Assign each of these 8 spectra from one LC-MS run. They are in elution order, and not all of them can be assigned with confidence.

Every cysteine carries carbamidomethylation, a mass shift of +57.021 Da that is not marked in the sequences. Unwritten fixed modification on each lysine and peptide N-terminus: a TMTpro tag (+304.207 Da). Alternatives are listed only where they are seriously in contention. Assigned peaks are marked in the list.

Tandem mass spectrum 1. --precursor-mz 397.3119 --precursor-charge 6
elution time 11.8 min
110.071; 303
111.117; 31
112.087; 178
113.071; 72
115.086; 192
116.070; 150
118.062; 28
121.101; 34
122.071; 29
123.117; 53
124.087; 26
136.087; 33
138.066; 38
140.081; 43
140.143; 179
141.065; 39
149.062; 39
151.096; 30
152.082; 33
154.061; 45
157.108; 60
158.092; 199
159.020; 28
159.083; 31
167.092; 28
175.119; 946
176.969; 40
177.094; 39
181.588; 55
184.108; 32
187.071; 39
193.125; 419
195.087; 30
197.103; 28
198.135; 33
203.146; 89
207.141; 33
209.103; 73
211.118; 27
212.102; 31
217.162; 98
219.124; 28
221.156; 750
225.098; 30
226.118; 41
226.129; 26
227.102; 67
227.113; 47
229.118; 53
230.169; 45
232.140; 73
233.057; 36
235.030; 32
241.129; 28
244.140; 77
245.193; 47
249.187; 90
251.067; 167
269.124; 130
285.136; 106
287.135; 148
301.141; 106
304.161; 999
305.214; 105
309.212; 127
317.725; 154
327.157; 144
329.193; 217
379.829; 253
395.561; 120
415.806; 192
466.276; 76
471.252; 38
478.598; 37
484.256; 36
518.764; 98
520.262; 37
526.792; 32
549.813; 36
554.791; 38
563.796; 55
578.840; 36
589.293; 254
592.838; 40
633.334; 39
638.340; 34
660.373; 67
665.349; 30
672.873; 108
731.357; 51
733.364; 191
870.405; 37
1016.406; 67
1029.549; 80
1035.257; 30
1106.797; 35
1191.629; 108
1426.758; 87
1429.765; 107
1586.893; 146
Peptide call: no peptide assigned

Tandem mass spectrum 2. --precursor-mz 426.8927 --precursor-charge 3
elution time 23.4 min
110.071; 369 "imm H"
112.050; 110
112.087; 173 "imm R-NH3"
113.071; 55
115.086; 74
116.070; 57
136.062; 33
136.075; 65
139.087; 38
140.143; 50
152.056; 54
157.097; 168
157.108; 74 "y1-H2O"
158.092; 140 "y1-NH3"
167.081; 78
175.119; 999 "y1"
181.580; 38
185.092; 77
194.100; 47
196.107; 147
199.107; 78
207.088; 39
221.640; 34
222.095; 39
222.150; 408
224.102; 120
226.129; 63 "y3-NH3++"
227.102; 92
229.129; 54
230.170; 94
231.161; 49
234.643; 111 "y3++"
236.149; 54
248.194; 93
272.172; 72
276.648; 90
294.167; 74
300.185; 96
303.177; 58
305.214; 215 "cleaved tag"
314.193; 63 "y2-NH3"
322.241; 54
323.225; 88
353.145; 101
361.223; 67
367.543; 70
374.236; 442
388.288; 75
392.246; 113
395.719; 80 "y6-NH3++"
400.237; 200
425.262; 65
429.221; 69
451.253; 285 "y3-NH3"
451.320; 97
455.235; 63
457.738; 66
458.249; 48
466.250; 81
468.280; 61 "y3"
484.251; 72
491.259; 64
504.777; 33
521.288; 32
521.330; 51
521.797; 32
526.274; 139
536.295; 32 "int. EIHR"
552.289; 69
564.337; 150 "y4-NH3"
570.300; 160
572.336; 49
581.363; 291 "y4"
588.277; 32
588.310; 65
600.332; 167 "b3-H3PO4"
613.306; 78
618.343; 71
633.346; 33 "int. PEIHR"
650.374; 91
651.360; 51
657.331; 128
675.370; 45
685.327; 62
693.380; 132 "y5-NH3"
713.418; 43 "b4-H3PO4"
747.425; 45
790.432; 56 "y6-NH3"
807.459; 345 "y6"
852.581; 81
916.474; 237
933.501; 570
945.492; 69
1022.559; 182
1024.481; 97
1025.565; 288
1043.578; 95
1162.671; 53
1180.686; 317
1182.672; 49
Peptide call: S[Phospho]PEIHRR
Posterior probability: 75%
Other possibilities: something unlisted, probability 25%

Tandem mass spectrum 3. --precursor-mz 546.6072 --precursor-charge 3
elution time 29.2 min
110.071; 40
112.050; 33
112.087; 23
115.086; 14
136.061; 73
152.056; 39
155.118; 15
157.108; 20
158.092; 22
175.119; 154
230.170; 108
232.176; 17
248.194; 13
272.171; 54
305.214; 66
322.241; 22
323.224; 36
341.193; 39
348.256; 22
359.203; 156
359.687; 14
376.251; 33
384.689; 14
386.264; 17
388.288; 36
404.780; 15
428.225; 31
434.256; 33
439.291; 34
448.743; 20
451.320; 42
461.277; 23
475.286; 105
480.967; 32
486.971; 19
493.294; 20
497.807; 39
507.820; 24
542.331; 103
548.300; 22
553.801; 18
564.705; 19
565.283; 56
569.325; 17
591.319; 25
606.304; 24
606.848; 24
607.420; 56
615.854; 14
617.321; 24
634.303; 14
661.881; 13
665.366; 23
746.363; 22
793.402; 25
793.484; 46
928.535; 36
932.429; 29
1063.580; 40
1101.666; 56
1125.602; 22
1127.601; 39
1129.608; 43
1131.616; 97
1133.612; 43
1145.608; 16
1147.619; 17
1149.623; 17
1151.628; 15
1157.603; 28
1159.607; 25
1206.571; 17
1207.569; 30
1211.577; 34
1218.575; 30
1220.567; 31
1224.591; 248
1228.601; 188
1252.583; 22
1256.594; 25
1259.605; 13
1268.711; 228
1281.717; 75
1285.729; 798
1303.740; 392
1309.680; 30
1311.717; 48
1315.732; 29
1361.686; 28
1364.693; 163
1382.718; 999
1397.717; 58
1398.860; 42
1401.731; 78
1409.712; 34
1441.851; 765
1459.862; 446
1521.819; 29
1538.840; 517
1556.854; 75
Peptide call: no reliable match

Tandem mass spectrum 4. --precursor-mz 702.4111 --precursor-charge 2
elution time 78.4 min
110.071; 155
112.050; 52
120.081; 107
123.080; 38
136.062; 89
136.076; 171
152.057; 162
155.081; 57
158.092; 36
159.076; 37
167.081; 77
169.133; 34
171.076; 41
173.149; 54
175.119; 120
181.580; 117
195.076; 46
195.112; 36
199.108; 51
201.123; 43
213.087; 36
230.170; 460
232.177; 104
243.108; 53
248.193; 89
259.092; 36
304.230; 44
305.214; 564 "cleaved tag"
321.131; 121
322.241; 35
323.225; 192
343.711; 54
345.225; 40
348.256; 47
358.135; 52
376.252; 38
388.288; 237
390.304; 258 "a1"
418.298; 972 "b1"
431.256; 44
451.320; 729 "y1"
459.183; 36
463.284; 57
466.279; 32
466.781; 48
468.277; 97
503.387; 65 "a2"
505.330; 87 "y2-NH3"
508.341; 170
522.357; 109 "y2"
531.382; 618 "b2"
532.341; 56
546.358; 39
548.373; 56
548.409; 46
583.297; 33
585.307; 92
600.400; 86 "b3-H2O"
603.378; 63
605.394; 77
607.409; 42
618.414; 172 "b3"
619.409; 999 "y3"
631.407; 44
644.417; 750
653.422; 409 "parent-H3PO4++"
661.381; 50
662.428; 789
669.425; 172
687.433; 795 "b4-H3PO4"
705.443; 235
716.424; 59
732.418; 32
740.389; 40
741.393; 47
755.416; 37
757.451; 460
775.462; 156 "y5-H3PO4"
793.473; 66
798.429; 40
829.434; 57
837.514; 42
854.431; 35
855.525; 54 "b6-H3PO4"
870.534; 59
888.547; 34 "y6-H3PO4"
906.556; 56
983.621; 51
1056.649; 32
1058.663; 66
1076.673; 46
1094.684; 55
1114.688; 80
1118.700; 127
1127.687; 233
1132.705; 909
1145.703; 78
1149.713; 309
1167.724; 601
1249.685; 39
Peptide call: LLSS[Phospho]PAK
Posterior probability: 80%
Other possibilities: something unlisted, probability 20%

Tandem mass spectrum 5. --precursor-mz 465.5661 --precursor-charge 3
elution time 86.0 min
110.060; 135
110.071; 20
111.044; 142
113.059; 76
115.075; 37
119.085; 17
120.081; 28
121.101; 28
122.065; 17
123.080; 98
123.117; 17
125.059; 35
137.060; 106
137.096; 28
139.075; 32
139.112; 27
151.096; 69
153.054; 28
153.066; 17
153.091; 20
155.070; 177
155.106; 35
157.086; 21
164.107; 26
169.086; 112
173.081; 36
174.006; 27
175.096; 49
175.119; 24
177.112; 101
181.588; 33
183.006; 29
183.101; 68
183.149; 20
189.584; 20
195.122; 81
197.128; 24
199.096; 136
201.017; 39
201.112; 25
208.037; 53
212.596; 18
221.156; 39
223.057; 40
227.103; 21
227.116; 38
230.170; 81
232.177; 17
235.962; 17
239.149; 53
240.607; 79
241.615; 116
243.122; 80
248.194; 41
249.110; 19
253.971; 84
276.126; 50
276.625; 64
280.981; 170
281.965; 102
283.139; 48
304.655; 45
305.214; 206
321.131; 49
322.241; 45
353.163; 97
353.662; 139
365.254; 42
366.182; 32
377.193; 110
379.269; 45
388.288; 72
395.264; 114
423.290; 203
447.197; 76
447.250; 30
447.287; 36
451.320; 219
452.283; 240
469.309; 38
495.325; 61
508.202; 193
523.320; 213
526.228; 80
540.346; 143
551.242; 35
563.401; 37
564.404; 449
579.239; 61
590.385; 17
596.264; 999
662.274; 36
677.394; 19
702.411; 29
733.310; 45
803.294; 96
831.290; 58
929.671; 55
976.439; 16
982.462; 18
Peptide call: unidentified

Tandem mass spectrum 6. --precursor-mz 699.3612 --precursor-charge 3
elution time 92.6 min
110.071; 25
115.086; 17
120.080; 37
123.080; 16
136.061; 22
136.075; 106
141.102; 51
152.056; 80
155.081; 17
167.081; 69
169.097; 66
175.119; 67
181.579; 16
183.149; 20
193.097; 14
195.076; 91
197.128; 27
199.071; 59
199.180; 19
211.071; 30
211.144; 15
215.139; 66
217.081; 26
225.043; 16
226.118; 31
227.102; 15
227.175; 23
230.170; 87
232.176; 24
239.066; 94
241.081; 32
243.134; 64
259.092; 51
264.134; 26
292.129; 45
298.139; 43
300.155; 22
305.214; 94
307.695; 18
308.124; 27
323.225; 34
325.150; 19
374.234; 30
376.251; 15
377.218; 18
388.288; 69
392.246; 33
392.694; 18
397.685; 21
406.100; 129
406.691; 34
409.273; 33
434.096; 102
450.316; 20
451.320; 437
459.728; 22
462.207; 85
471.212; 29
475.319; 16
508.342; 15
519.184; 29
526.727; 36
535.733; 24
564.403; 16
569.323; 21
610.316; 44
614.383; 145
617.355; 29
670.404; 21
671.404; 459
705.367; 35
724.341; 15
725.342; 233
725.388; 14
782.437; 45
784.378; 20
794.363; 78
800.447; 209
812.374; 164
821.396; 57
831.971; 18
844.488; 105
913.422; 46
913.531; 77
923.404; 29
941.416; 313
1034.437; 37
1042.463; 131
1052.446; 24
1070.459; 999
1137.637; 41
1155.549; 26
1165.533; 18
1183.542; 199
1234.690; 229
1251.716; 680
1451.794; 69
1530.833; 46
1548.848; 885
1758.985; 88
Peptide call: no confident match

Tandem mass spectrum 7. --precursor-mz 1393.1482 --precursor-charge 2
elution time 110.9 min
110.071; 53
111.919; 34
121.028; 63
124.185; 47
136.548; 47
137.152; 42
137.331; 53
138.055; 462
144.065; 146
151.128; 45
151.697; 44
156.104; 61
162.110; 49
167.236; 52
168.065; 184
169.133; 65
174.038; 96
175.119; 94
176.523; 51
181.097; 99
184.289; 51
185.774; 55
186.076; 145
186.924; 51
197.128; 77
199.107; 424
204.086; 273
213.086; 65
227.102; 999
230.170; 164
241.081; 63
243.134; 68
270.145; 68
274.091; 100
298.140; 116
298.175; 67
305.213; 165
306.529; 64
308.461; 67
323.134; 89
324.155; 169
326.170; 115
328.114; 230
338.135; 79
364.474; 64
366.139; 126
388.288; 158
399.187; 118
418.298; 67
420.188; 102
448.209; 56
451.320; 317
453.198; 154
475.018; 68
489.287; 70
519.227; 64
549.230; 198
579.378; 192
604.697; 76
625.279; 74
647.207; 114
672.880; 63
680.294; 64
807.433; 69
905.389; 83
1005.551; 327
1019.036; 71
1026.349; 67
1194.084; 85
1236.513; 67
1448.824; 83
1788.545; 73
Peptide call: not identified

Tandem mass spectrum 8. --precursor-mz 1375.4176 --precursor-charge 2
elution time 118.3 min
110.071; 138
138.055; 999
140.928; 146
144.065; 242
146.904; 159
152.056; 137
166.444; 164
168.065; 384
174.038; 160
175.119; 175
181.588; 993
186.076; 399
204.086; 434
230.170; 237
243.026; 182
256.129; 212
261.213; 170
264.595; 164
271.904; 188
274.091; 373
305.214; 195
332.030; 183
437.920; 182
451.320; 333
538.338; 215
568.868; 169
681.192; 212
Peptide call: no peptide assigned

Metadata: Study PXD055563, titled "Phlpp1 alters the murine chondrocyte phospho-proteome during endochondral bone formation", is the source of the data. The sample material stems from Mus musculus. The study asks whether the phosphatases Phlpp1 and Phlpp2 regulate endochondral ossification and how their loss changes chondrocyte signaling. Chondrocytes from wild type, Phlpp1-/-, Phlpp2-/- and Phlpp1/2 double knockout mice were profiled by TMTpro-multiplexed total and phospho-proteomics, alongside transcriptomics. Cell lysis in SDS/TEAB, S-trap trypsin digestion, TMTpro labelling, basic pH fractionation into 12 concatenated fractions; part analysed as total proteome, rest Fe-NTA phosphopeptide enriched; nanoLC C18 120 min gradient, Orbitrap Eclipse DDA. The proteins were cleaved with trypsin.